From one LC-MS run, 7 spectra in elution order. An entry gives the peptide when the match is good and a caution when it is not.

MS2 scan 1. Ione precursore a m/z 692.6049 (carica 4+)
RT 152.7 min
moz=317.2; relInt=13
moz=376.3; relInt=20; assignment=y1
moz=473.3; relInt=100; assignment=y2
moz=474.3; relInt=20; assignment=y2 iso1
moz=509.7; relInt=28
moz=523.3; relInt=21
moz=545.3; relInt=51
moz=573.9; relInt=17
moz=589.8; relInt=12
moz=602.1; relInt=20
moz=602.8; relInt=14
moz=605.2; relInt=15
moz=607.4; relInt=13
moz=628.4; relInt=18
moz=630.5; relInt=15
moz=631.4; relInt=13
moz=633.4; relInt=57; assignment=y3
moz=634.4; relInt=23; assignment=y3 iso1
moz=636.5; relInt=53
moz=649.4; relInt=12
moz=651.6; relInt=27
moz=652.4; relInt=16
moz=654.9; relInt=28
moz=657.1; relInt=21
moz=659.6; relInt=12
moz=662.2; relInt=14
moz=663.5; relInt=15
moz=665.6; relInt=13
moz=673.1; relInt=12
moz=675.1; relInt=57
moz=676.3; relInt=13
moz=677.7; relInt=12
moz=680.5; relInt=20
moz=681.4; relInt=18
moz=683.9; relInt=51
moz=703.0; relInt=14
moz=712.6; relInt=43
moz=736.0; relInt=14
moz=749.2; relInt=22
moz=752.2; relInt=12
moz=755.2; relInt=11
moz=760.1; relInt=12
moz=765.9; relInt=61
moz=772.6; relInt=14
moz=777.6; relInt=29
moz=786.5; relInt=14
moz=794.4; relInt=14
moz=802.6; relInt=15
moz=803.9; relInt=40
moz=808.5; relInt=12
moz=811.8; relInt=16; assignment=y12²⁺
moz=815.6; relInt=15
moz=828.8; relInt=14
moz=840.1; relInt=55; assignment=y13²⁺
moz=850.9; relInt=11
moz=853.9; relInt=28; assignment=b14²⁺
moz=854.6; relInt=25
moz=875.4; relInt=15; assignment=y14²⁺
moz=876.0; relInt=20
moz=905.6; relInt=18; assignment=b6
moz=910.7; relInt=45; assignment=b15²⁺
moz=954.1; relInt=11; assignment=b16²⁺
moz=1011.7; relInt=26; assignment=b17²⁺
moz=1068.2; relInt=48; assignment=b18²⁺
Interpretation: [TMT6plex]-ALNC[Carbamidomethyl]C[Carbamidomethyl]GLAGGVEQFISDIC[Carbamidomethyl]PK[TMT6plex] - 0.90
Precursor error: -0.1 ppm | Intensity explained: 31% | Protein: CD9 antigen (CD9, P21926) | Organism: Homo sapiens | Specificity: one end was not made by the enzyme

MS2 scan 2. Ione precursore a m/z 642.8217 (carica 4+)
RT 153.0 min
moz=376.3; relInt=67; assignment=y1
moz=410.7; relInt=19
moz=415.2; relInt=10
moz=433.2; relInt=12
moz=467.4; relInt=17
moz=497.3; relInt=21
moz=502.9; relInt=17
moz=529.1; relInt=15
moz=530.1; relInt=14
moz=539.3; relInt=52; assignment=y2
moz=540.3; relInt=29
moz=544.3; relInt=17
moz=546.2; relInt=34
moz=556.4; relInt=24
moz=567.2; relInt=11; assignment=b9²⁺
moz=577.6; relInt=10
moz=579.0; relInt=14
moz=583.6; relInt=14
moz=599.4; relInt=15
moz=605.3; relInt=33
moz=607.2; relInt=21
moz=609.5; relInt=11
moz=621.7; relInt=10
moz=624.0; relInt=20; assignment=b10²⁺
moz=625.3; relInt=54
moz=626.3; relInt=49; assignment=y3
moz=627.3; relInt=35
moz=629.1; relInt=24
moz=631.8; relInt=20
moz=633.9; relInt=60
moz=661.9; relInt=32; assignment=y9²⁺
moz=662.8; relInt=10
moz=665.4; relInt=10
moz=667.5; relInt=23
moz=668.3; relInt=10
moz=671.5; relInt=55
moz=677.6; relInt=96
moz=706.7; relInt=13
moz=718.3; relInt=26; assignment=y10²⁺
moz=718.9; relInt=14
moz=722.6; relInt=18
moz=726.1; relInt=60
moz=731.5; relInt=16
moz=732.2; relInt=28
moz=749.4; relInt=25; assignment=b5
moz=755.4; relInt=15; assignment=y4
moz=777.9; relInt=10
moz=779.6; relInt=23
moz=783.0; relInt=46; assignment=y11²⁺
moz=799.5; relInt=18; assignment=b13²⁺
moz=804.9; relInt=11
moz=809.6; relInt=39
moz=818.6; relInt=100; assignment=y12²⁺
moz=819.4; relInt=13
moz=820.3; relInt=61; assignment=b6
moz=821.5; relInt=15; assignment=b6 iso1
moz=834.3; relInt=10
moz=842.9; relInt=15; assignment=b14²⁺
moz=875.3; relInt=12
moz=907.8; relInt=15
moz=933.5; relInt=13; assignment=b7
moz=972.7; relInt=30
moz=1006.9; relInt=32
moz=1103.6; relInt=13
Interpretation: [TMT6plex]-AAFDDAIAELDTLSEESYK[TMT6plex] plus a sodium ion in place of a proton (+21.982 Da), site not determined - 0.90
Protein: 14-3-3 protein epsilon (YWHAE, P62258) | Organism: Homo sapiens

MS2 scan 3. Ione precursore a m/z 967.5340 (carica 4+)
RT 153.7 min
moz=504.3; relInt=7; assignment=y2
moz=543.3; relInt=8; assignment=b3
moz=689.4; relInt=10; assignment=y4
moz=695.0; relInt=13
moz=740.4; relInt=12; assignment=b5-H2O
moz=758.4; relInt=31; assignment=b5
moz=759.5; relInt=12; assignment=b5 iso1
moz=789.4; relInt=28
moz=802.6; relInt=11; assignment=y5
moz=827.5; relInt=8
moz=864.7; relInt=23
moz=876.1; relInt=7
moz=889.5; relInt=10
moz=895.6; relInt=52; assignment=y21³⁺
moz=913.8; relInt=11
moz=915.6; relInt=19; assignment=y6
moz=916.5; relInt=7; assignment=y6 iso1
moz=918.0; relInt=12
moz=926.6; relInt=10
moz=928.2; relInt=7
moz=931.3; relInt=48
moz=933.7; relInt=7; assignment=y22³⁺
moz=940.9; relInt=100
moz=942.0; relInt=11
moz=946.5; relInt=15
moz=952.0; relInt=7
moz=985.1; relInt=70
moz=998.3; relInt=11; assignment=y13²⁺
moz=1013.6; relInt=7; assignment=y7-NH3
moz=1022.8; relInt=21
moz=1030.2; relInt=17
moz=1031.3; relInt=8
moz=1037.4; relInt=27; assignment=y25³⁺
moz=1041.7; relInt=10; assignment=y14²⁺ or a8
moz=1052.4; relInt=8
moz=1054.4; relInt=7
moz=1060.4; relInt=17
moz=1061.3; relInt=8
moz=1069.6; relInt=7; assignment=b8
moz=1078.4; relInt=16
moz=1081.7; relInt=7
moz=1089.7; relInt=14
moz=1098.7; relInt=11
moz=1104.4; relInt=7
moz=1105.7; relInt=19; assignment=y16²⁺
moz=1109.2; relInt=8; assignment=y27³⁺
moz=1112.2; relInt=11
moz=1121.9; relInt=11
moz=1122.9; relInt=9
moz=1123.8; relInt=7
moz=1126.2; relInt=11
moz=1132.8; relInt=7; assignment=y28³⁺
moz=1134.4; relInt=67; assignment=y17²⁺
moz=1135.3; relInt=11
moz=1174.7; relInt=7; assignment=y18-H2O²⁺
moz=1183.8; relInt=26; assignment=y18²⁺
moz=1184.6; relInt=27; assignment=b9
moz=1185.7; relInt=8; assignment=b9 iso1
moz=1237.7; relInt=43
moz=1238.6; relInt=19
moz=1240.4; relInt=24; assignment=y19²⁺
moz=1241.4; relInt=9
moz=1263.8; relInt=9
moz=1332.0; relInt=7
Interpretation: [TMT6plex]-ELASQPDVDGFLVGGASLK[TMT6plex]PEFVDIINAK[TMT6plex]Q plus a sodium ion in place of a proton (+21.982 Da), site not determined - 0.90
Protein: Triosephosphate isomerase (TPI1, P60174) | Organism: Homo sapiens

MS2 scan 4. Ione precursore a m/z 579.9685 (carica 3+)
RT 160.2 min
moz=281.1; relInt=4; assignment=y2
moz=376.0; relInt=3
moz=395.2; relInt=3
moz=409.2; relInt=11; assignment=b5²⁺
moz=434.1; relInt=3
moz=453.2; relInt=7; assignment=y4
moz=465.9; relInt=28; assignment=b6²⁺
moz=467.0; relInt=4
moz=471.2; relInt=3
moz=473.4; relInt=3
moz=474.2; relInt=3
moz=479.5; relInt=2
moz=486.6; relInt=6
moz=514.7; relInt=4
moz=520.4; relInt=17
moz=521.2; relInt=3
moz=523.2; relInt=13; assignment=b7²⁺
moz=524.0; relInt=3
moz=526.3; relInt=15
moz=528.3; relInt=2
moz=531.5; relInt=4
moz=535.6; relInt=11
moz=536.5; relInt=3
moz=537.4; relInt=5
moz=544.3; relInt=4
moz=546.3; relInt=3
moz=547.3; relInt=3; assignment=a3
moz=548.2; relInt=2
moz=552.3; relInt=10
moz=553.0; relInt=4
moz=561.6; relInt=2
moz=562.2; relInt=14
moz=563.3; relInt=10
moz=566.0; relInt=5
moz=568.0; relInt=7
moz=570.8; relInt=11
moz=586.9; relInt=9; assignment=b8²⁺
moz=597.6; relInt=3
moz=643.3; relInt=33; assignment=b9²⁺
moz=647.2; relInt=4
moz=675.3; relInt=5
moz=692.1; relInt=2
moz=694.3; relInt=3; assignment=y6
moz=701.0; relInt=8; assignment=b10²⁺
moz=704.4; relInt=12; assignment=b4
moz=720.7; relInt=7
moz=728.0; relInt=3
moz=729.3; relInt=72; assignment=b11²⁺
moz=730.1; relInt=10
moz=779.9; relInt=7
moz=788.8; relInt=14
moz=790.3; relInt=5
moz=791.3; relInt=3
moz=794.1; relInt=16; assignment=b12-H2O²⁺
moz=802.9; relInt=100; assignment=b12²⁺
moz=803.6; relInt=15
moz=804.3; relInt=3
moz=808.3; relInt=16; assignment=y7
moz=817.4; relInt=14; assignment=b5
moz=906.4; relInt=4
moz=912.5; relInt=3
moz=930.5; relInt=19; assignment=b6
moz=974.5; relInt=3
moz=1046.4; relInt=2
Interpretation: [TMT6plex]-TMLELLNQLDGFD - 0.80 / [TMT6plex]-TMLELINQLDGFD - 0.05

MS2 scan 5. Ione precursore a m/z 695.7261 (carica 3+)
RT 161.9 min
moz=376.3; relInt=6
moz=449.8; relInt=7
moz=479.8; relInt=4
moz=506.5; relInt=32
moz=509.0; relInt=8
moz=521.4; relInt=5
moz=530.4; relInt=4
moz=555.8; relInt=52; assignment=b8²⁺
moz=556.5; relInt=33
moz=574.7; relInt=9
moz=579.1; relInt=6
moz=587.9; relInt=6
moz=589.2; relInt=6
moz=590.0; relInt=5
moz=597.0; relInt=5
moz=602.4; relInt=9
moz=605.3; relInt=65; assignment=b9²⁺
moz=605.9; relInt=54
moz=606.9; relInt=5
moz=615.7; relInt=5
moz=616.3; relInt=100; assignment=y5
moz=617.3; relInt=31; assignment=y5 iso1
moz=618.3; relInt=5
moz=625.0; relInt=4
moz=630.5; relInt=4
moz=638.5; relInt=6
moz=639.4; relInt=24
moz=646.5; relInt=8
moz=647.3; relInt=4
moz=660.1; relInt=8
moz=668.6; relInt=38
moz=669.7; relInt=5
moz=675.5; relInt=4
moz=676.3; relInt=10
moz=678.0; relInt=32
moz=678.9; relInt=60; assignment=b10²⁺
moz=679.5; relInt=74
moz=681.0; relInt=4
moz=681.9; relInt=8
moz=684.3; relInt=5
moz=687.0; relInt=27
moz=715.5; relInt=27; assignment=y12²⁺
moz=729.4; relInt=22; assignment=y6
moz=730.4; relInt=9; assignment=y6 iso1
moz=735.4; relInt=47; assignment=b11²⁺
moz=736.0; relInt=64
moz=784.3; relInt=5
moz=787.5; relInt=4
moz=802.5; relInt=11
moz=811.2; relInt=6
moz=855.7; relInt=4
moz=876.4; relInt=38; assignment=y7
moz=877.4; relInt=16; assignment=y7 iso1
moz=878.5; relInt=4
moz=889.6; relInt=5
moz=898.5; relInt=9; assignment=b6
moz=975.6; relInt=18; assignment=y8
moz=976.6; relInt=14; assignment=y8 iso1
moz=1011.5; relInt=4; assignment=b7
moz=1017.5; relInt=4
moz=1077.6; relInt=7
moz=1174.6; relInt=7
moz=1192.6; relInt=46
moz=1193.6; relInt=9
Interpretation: [TMT6plex]-DVDPIELVVFLPALC[Carbamidomethyl]R - 0.90
Precursor error: +1.0 ppm | Intensity explained: 44% | Protein: Large ribosomal subunit protein eL8 (RPL7A, P62424) | Organism: Homo sapiens | Specificity: one end was not made by the enzyme

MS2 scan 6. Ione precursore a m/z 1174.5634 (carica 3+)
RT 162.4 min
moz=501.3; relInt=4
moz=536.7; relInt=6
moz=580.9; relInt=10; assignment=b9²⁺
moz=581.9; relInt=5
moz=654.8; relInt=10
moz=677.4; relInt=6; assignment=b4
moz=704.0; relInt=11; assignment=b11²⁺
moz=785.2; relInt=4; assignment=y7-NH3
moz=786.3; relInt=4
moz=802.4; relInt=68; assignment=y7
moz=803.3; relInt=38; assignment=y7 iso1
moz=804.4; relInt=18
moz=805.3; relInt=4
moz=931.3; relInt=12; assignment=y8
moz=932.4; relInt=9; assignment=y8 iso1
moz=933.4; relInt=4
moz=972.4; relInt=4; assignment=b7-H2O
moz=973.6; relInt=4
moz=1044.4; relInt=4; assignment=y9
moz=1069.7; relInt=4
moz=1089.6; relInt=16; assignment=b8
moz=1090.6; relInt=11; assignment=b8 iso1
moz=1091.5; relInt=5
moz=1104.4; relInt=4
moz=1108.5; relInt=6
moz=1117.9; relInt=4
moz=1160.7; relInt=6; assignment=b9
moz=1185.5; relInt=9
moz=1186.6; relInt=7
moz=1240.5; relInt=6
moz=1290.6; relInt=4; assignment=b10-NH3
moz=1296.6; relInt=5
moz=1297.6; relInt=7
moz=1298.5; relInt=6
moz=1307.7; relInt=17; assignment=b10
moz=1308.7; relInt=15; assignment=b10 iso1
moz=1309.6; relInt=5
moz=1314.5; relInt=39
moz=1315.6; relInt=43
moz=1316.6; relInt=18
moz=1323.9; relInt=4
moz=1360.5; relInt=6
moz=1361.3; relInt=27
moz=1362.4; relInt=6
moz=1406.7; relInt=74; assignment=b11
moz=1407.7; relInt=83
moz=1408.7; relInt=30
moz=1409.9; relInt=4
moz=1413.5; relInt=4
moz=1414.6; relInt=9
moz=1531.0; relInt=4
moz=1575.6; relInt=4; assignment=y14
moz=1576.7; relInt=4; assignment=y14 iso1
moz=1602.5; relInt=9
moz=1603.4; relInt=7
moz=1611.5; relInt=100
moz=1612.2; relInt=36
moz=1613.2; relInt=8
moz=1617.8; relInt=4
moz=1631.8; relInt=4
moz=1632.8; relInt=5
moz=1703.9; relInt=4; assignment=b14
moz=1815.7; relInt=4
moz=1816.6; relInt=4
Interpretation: [TMT6plex]-IGYNPDTVAFVPISGWNGDNMLEPSANMPW - 0.90
Precursor error: +1.4 ppm | Intensity explained: 36% | Specificity: one end was not made by the enzyme

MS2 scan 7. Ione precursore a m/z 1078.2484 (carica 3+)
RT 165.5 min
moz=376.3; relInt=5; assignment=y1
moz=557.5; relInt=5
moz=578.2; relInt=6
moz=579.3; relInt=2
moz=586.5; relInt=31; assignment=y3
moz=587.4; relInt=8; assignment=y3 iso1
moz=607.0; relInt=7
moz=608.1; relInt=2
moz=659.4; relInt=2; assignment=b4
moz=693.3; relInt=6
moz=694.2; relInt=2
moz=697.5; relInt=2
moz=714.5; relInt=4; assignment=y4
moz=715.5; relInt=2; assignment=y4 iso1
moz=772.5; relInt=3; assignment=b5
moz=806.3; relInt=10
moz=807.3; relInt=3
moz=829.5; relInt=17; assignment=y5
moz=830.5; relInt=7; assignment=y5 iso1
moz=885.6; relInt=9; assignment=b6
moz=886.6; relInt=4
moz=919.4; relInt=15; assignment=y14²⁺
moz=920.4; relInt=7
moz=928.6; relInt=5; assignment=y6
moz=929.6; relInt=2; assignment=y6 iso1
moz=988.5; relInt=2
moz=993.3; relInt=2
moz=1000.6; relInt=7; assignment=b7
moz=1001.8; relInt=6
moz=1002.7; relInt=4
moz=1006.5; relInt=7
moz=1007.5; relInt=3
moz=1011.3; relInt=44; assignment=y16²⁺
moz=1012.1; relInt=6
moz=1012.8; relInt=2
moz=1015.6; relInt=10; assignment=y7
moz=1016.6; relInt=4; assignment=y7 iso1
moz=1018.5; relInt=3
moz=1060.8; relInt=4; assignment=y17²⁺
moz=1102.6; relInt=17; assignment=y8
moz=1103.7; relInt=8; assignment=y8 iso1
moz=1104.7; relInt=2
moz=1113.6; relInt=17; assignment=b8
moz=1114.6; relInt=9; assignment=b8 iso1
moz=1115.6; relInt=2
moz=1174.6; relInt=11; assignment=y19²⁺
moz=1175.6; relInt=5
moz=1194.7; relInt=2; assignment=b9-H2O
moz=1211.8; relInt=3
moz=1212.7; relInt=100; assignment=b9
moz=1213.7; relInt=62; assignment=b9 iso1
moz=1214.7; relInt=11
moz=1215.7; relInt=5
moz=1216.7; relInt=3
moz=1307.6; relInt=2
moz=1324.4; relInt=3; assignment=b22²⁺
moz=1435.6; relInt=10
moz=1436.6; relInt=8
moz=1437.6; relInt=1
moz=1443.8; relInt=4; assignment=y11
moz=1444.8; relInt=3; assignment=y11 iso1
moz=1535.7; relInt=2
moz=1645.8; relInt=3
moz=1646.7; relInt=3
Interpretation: [TMT6plex]-NLSDLIDLVPSLC[Trioxidation]EDLLSSVDQPLK[TMT6plex] - 0.75

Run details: The sample was obtained from Homo sapiens. Experimental condition: fraction: 17. Digested with trypsin. Instrument used: Orbitrap Fusion Lumos. Fragmentation used: CID. Expect fragment mass errors of up to 0.5 m/z.